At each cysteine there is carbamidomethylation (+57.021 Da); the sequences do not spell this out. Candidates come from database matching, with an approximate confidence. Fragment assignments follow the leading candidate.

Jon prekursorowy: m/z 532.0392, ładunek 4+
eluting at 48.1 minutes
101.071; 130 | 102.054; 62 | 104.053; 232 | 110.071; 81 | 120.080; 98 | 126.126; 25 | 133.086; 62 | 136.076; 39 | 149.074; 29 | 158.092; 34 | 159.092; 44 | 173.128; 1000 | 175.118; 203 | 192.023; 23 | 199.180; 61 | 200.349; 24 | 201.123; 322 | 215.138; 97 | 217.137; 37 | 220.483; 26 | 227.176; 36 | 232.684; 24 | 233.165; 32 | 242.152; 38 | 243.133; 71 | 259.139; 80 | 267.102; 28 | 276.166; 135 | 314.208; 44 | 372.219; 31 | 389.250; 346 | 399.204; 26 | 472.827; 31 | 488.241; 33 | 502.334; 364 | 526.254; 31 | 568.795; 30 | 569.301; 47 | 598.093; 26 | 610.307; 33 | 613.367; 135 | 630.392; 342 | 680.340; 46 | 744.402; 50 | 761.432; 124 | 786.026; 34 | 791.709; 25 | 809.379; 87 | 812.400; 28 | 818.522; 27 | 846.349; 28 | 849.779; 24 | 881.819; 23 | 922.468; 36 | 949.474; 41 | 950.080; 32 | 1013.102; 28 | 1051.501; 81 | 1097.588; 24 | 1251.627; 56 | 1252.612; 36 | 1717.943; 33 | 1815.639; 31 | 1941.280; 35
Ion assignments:
175.118  y1 +R
276.166  y2 +T
389.250  y3 +L
502.334  y4 +I
630.392  y5 +Q
761.432  y6 +M
201.123  b2 +SI
314.208  b3 +L
1251.627  b11
812.400  b14(2+) +IMQ
158.092  y1-17
259.139  y2-17
372.219  y3-17
613.367  y5-17
744.402  y6-17
173.128  a2
199.180  internal-IL-28
215.138  internal-LT
227.176  internal-IL
242.152  internal-QI
243.133  internal-LE
101.071  Imm-Q
102.054  Imm-E
104.053  Imm-M
110.071  Imm-H
Shortlist:
1. SILEEHGKDLEIMQILTR - confident
Mods: none
Formula: C92H157N25O30S
Monoisotopic mass: 2124.1249 Da
Precursor mass error: +1.3 ppm
Cleavages seen: 9 of 17
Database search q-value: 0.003
Source protein: Caspase-7 (CASP7, P55210)
Observed mass: 2124.128 Da
Peptide ends: one end was not made by the enzyme
Order not shown by the fragments: S1-I2, E4-E11

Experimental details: Biological source: Homo sapiens. enzyme=trypsin. Instrument: LTQ Orbitrap Velos, HCD.